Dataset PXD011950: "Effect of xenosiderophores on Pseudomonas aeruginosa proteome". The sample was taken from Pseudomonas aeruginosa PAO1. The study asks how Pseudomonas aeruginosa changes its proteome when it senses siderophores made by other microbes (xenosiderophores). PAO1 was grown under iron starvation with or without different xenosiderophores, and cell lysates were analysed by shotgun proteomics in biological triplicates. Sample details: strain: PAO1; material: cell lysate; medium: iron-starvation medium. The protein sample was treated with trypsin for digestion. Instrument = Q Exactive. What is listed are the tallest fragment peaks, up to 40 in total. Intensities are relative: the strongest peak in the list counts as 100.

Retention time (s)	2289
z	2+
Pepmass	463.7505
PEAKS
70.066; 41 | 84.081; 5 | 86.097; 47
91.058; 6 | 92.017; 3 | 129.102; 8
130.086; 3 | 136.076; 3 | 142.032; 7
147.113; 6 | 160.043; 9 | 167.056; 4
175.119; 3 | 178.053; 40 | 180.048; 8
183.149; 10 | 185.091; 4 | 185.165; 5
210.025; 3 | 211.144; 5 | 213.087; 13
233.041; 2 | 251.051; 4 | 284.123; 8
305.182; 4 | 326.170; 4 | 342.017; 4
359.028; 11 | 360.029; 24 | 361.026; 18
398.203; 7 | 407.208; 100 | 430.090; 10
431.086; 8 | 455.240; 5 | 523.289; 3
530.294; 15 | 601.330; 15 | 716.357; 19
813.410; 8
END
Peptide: LPDAPQGTK
Confidence: 0.99
Modified residues: none
Monoisotopic mass: 925.4869 Da
Precursor mass error: -0.5 ppm
Share of listed intensity explained: 65%
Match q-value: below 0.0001
Protein match: 3-methylmercaptopropionyl-CoA dehydrogenase (PA0506, Q9I612)
Protein positions: 217-225
Species: Pseudomonas aeruginosa
Neutral mass: 925.486 Da
Peak annotations:
407.208 → y8^2
86.097 → Imm-L/I
70.066 → Imm-P
716.357 → y7
601.330 → y6
530.294 → y5
213.087 → int. PD
183.149 → a2
813.410 → y8
129.102 → y1-18
284.123 → int. PDA
398.203 → y8-18^2
147.113 → y1
455.240 → parent-17^2
211.144 → b2
84.081 → Imm-K-17
185.091 → int. PD-28
326.170 → b3
305.182 → y3
130.086 → y1-17